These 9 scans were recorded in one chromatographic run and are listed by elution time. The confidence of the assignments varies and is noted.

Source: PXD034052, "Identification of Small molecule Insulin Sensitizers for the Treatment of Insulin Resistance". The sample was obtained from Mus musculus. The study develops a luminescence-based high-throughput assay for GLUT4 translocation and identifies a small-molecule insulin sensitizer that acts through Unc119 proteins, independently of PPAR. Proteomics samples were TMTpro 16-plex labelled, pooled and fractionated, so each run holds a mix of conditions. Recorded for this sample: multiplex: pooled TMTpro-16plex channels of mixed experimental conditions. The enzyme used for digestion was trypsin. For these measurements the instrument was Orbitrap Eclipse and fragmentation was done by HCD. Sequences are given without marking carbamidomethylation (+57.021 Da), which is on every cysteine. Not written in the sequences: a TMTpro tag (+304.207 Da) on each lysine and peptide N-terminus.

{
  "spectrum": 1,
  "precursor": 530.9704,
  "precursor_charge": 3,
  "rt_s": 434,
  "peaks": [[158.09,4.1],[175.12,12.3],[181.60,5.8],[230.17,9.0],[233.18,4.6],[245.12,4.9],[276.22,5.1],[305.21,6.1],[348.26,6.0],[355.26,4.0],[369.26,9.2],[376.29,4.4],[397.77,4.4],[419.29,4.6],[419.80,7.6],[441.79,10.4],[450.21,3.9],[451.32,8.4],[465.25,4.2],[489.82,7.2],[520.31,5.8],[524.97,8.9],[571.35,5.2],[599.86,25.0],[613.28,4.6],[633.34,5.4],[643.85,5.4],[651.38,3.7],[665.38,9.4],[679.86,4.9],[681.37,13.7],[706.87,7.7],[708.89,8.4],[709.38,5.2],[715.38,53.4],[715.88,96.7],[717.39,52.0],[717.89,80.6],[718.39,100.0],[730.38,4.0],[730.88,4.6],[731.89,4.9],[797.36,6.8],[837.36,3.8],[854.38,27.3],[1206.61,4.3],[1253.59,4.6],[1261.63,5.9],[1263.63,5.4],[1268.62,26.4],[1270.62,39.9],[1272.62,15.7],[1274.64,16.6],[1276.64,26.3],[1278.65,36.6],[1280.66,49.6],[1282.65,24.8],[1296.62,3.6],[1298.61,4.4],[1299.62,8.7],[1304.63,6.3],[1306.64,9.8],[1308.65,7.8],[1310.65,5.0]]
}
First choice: KGPSYGMSR
Match confidence: 90%
Matched peaks:
175.12: y1
450.21: y4
613.28: y5
797.36: y7
854.38: y8
369.26: b1(2+)
397.77: b2(2+)
489.82: b4(2+)
571.35: b5(2+)
599.86: b6(2+)
665.38: b7(2+)
708.89: b8(2+)
158.09: y1-NH3
245.12: y2-NH3
837.36: y8-NH3
524.97: prec-H2O(3+)
305.21: tag ion

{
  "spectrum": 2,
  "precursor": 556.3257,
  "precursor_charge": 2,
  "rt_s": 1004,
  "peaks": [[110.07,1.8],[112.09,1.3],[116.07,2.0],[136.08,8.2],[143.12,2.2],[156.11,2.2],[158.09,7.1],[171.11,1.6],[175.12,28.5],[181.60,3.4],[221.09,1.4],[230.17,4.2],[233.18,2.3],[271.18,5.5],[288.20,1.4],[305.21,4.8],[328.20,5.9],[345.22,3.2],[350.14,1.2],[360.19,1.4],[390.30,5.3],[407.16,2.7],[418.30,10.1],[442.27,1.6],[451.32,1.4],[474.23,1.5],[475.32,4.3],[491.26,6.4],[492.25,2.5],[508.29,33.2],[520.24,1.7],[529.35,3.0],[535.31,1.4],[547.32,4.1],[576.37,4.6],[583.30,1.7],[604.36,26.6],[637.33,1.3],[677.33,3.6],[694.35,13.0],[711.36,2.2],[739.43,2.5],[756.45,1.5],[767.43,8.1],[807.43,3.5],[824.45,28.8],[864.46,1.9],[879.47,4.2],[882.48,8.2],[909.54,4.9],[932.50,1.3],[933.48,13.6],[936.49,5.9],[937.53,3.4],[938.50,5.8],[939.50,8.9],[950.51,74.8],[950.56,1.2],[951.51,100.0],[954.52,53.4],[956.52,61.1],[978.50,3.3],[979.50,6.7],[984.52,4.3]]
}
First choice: IGEYGLR
Match confidence: 99%
Matched peaks:
175.12: y1
288.20: y2
345.22: y3
508.29: y4
637.33: y5
694.35: y6
418.30: b1
475.32: b2
604.36: b3
767.43: b4
824.45: b5
937.53: b6
158.09: y1-NH3
271.18: y2-NH3
328.20: y3-NH3
491.26: y4-NH3
677.33: y6-NH3
390.30: a1
576.37: a3
739.43: a4
909.54: a6
547.32: prec-H2O(2+)
350.14: int GEY
407.16: int GEYG
112.09: imm R-NH3
136.08: imm Y
305.21: tag ion

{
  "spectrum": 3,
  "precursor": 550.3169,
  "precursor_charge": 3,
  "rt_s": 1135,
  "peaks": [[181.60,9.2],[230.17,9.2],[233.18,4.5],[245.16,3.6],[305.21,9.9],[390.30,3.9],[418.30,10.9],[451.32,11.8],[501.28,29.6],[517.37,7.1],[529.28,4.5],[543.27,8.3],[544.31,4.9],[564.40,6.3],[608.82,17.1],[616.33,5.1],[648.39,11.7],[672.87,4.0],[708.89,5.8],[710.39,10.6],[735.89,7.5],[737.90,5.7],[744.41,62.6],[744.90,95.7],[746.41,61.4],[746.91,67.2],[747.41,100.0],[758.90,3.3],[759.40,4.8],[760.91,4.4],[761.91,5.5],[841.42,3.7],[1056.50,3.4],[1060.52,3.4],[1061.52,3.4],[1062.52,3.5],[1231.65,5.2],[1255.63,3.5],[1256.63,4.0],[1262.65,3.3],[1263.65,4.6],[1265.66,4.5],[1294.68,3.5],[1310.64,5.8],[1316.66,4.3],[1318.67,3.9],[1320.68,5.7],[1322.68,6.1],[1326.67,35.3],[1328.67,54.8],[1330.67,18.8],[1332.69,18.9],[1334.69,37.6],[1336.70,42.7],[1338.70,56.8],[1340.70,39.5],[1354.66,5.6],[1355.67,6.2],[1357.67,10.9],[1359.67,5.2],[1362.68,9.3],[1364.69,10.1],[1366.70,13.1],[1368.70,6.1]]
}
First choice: unknown

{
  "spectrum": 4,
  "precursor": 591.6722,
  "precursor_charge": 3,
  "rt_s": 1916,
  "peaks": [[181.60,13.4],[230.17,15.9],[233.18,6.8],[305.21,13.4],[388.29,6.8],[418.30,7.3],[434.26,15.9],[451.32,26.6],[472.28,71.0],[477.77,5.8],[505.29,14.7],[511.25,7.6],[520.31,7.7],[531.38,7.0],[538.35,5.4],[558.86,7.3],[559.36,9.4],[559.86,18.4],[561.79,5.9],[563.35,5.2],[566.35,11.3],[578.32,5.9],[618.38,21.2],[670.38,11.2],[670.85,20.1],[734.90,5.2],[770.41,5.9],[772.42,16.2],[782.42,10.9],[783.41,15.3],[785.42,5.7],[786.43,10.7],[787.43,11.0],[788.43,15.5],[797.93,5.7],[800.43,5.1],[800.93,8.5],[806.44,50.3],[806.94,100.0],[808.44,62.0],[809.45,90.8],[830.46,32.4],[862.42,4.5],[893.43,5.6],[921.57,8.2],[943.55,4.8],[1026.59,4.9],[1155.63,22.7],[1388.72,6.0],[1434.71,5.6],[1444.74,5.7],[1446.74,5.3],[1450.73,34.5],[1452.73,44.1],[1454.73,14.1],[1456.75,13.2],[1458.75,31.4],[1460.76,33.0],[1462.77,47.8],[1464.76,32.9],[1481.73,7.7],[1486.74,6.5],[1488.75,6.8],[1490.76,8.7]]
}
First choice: no peptide assigned

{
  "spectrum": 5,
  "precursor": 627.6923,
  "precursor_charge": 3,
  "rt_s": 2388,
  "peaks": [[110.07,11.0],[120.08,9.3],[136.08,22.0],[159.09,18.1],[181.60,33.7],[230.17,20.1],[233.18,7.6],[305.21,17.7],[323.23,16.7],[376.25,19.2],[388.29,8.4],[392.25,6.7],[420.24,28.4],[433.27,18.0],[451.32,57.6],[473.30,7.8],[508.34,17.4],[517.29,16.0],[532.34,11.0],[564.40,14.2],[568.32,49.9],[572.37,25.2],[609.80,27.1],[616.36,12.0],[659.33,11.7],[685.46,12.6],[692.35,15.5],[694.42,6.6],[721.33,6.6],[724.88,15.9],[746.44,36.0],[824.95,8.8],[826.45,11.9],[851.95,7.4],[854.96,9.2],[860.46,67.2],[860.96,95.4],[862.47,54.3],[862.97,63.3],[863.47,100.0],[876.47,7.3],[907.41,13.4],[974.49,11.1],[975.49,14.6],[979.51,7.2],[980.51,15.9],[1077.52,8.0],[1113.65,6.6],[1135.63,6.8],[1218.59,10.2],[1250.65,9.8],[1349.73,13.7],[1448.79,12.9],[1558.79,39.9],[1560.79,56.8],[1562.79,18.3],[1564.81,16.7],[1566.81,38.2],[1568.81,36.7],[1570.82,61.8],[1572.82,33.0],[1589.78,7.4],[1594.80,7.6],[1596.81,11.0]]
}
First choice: no reliable match

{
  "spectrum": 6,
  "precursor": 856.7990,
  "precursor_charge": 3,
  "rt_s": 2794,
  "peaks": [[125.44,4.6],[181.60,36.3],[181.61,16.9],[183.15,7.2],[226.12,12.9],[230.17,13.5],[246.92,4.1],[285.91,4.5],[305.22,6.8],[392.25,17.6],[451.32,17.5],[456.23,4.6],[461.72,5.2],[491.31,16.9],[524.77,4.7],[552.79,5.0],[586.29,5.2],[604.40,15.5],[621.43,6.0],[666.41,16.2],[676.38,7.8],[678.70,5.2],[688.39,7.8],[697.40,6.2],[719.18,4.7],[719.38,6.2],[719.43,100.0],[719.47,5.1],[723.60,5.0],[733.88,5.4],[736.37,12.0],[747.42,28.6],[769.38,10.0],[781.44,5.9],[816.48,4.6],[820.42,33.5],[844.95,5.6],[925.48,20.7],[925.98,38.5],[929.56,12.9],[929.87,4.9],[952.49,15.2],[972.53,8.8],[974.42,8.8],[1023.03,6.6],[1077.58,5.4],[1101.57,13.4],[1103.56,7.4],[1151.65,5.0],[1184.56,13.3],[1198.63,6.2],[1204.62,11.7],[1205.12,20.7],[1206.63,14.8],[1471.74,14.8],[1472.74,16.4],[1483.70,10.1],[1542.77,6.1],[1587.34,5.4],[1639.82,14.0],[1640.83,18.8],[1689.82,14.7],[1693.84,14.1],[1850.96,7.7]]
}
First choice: SVIDPIPAPVGDSNVDSGAK and a sodium ion in place of a proton (+21.982 Da), position not fixed by the fragments
Match confidence: 90%
Matched peaks:
451.32: y1
666.41: y4
781.44: y5
1471.74: y12
736.37: y12(2+)
1542.77: y13
1639.82: y14
820.42: y14(2+)
925.48: y16(2+)
392.25: b1
491.31: b2
604.40: b3
719.43: b4
816.48: b5
929.56: b6
305.22: tag ion
925.98: y16(2+) M+1
1472.74: y12 M+1
1640.83: y14 M+1

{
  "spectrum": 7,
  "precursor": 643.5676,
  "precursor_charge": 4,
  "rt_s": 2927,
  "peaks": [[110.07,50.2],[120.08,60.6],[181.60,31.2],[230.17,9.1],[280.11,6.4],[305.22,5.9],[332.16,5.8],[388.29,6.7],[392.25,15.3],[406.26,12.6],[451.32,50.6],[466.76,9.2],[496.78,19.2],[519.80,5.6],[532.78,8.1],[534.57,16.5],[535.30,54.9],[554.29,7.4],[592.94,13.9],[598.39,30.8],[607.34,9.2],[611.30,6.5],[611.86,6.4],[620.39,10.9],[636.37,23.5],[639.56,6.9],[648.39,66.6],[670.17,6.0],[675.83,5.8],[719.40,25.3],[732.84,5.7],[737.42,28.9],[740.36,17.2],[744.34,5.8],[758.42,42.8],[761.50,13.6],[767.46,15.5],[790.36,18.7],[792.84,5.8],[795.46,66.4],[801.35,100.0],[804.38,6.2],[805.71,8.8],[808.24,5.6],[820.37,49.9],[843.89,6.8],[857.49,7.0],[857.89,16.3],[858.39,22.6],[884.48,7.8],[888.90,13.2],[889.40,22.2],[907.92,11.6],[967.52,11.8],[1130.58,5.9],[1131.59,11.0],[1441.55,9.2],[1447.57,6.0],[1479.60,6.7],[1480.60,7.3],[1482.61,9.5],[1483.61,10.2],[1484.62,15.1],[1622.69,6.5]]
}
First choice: TELFHCENEDLVCFK and a sodium ion in place of a proton (+21.982 Da), position not fixed by the fragments
Match confidence: 90%
Matched peaks:
451.32: y1
598.39: y2
758.42: y3
857.49: y4
554.29: y6(2+)
675.83: y8(2+)
740.36: y9(2+)
820.37: y10(2+)
888.90: y11(2+)
592.94: y11(3+)
406.26: b1
535.30: b2
648.39: b3
795.46: b4
466.76: b5(2+)
611.30: b7(2+)
732.84: b9(2+)
801.35: b10(2+)
857.89: b11(2+)
620.39: a3
767.46: a4
110.07: imm H
120.08: imm F
305.22: tag ion
858.39: b11(2+) M+1
889.40: y11(2+) M+1

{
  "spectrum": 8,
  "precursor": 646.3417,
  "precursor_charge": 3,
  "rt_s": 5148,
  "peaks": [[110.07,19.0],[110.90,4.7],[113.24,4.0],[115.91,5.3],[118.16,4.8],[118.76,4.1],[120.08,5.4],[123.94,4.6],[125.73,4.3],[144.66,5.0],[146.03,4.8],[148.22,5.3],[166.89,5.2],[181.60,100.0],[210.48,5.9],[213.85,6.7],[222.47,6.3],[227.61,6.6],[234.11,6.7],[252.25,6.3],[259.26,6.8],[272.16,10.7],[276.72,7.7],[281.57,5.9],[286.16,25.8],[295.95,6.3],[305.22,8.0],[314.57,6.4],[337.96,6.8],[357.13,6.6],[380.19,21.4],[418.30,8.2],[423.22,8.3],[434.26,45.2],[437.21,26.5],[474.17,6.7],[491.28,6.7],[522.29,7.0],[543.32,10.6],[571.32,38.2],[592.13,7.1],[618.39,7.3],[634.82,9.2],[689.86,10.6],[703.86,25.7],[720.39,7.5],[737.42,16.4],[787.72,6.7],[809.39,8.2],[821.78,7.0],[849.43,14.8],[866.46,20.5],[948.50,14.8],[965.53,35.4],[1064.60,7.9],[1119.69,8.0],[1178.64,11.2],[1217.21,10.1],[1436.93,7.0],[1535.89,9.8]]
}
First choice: EHMGNVVEALIALTN plus a sodium ion in place of a proton (+21.982 Da), site not determined
Match confidence: 90%
Matched peaks:
234.11: y2
866.46: y8
965.53: y9
1064.60: y10
1178.64: y11
434.26: b1
571.32: b2
286.16: b2(2+)
380.19: b4(2+)
437.21: b5(2+)
703.86: b10(2+)
849.43: y8-NH3
948.50: y9-NH3
543.32: a2
110.07: imm H
305.22: tag ion

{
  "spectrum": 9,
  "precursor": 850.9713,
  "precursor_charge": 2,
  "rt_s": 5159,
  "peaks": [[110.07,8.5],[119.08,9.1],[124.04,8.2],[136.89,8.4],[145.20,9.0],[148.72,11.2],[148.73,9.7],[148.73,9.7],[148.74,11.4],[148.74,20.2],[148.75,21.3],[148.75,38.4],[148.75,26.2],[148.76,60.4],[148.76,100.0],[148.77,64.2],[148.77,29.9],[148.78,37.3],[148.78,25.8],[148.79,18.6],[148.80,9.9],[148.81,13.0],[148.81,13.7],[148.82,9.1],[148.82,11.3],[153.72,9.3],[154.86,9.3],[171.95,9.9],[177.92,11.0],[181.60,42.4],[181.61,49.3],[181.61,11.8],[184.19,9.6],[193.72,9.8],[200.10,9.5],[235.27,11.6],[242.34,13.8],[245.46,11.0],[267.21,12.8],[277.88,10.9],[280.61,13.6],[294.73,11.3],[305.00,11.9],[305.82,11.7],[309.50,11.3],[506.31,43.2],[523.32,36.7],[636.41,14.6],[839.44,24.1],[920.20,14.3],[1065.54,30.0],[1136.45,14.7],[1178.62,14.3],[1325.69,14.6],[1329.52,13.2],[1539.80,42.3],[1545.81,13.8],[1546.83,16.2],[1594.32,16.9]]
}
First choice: AFLPEAFDFIAR
Match confidence: 80%
Matched peaks:
506.31: y4
839.44: y7
1065.54: y9
1178.62: y10
1325.69: y11
523.32: b2
636.41: b3